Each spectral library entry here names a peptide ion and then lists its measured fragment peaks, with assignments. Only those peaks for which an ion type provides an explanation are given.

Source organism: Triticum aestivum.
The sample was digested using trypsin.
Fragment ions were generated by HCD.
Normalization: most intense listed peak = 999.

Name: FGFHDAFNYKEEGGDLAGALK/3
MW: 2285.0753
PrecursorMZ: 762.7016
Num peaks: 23
110.071 419 H immonium
120.081 574 F immonium
129.103 999 y1-H2O
130.087 206 y1-NH3
136.076 602 Y immonium
147.113 386 y1
260.197 133 y2
388.257 128 y4
461.229 76 a4
489.226 52 b4
572.383 116 y6
604.254 118 b5
675.289 163 b6
801.451 207 y9
822.356 106 b7
857.866 74 b15²⁺
912.475 62 y10-H2O
930.484 173 y10
936.418 76 b8
937.424 76 b8+i
1059.533 245 y11
1099.459 118 b9
1187.623 71 y12
Estimated probability: 0.99